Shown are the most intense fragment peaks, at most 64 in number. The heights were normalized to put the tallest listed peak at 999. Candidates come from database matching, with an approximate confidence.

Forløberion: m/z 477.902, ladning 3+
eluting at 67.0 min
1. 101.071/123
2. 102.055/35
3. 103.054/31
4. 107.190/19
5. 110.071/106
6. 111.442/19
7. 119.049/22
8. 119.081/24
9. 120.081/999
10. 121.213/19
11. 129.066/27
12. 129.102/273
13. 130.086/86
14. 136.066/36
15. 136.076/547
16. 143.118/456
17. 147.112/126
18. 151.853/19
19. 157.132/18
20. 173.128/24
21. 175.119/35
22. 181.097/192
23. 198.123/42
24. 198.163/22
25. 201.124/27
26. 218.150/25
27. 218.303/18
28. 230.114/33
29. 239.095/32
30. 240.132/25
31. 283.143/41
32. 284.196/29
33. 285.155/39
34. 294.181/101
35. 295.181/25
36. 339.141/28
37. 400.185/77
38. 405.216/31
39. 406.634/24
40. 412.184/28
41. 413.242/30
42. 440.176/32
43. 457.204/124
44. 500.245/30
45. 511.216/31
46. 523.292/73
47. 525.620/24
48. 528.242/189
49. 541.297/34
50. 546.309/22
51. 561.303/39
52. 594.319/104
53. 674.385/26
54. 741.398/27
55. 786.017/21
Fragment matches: 147.112 (y1); 294.181 (y2); 523.292 (y4); 594.319 (y5); 741.398 (y6); 285.155 (b2); 400.185 (b3); 457.204 (b4); 528.242 (b5); 129.102 (y1-H2O); 130.086 (y1-NH3); 405.216 (y3-NH3); 440.176 (b4-NH3); 511.216 (b5-NH3); 143.118 (a1); 500.245 (a5); 129.066 (internal-GA); 230.114 (internal-TQ); 101.071 (Imm-Q); 120.081 (Imm-F); 136.076 (Imm-Y)
Peptide: [+57.0215]-INDGAYFATQFK
Estimated confidence: 75%

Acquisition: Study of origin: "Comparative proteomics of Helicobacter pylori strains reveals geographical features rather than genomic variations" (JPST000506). Experimental condition: organism: Helicobacter pylori. The digestion used trypsin.